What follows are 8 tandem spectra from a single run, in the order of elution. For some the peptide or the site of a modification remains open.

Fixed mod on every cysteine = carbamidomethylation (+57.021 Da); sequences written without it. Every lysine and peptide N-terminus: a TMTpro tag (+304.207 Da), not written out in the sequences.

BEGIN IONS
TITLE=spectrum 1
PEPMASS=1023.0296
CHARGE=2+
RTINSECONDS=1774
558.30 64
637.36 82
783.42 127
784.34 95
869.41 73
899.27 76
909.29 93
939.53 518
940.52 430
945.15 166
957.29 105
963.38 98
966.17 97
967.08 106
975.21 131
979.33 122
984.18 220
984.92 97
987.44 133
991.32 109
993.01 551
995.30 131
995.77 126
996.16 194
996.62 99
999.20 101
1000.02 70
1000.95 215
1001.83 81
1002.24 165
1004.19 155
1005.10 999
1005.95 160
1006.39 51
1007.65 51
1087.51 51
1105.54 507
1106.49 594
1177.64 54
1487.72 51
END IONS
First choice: STGSPQQDAPGRPASQR selected as M+1 (possible, 60%)
Peak identities: y5 (558.30) | b4 (637.36) | y9 (939.53) | b8-H2O (1087.51) | b8 (1105.54)

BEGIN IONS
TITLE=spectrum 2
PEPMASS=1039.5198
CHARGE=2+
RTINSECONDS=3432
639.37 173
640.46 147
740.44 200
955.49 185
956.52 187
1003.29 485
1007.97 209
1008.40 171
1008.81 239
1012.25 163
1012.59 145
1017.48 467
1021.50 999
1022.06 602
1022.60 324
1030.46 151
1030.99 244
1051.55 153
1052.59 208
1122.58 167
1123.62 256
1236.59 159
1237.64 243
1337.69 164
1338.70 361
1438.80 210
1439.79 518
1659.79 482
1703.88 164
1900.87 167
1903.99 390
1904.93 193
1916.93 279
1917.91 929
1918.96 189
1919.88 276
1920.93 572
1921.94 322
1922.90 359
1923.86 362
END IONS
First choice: NGYTTNAGNTFTGVAER selected as M+1 (likely, 80%); NGYTTN(deam)AGNTFTGVAER (unlikely, 5%)
Either deamidation, or the instrument picked a heavier isotope.
Species: Streptomyces formicae
Peak identities, taking the likeliest candidate: b3 (639.37) | b4 (740.44) | b6 (955.49) | b7-H2O (1008.40) | p-NH3^2+ (1030.99) | y10 (1051.55) | y11 (1122.58) | y12 (1236.59) | y13 (1337.69) | y14 (1438.80)

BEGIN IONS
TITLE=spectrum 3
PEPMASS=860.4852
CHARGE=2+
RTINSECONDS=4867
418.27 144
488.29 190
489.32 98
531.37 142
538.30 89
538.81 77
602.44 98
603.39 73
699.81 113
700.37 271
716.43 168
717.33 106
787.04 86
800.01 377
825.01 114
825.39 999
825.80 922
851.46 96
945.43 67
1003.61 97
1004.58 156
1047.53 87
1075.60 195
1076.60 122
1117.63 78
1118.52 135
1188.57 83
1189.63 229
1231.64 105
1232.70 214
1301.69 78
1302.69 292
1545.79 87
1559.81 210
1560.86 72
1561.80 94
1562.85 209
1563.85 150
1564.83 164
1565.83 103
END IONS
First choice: LLAATGGDLDLAER selected as M+1 (confident, 99%)
Matched intensity: 17%
Species: Streptomyces formicae
Peak identities: b1 (418.27) | y4 (488.29) | b2 (531.37) | b3 (602.44) | y6 (716.43) | y9 (945.43) | b8 (1003.61) | y11 (1117.63) | y12 (1188.57) | b10 (1231.64) | y13 (1301.69)

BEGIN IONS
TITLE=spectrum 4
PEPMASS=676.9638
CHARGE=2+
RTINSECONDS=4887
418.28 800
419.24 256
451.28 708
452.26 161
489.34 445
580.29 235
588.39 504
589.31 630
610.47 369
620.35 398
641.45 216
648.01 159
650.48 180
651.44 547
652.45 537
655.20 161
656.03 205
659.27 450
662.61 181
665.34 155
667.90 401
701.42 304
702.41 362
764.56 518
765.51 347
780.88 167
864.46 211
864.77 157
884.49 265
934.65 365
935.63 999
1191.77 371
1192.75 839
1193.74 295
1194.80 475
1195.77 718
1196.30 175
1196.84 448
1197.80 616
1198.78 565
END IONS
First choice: IAVISLK selected as M+1 (probable, 95%)
Matched intensity: 29%
Peak identities: b1 (418.28) | b1 M+1 (419.24) | y1 (451.28) | y1 M+1 (452.26) | b2 (489.34) | b3 (588.39) | y3 (651.44) | b4 (701.42) | y4 (764.56) | y6 (934.65)

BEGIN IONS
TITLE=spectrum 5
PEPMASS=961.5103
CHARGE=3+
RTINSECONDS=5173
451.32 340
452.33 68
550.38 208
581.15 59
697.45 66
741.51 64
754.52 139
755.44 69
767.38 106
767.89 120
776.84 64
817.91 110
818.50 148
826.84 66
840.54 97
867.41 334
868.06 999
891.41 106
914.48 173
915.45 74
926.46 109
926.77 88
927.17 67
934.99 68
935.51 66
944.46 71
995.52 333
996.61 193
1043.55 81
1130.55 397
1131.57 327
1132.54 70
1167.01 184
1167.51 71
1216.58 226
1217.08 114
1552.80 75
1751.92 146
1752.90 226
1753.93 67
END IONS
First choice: LYSVDLPASETATVSECGFVK selected as M+1 (confident, 99%)
Matched intensity: 59%
Species: Streptomyces formicae
Peak identities: y1 (451.32) | y1 M+1 (452.33) | y2 (550.38) | y3 (697.45) | y4 (754.52) | y4 M+1 (755.44) | b4 or b12-H2O^2+ (767.38) | b13-H2O^2+ (817.91) | b13^2+ (826.84) | b14-H2O^2+ (867.41) | y5 (914.48) | y5 M+1 (915.45) | y15-H2O^2+ (934.99) | y15^2+ (944.46) | b6 (995.52) | b6 M+1 (996.61) | y6 (1043.55) | y7 (1130.55) | y7 M+1 (1131.57) | b19^2+ (1167.01) | b20^2+ (1216.58) | b14 (1751.92)

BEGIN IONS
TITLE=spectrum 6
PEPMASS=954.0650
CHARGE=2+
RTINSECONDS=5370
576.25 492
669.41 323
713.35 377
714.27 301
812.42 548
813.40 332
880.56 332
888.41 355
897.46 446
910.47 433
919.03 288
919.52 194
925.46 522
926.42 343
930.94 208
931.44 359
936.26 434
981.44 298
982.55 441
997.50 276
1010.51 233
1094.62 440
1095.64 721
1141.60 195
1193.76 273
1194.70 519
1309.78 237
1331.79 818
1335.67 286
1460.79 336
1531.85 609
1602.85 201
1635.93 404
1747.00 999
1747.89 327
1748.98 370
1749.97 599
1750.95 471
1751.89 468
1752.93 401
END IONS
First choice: AAEHVLAQLAGGVIPR selected as M+1 (likely, 70%); AAEHVLAQ(deam)LAGGVIPR (unlikely, 15%)
Either deamidation, or the instrument picked a heavier isotope.
Species: Streptomyces formicae
Peak identities, taking the likeliest candidate: b3 (576.25) | y7 (669.41) | b4 (713.35) | b5 (812.42) | b5 M+1 (813.40) | a6 (897.46) | y9 (910.47) | b6 (925.46) | b6 M+1 (926.42) | y10 (981.44) | y11 (1094.62) | y12 (1193.76)

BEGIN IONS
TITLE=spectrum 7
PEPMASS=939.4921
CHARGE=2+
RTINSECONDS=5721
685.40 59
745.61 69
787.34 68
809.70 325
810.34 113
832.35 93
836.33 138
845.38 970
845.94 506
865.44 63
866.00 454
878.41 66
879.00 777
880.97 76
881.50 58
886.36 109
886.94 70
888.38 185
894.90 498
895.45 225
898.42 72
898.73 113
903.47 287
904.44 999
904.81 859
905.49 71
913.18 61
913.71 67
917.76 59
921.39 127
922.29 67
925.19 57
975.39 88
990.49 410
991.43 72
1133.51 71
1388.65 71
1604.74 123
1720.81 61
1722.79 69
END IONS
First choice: WQEVLGDLDQDVR selected as M+1 (possible, 40%)
Peak identities: -

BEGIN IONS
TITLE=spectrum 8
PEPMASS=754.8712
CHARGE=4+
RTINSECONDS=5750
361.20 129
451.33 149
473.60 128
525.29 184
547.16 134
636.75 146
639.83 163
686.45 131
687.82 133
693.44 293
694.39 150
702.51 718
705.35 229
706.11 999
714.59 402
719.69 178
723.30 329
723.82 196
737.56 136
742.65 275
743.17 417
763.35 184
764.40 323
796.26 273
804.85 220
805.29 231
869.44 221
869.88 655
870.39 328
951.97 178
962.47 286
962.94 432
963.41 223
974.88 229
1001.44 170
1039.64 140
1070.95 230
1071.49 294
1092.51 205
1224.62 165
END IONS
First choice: VDEDLSEWEYGAYEGLTTVEIHR selected as M+1 (probable, 90%)
Matched intensity: 21%
Species: Streptomyces formicae
Peak identities: y13^2+ (723.30) | b4 (763.35) | y14^2+ (804.85) | y15^2+ (869.88) | y16^2+ (962.94) | y18^2+ (1070.95) | b7 (1092.51)

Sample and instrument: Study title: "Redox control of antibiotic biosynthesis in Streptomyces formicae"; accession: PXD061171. Sample: Streptomyces formicae. Experimental condition: material: whole-cell biomass; medium: SFM agar; time: 5 days growth. The peptides result from digestion with trypsin. Precursors were fragmented using CID; instrument: Orbitrap Eclipse. Fragment m/z values are accurate only to about 0.5.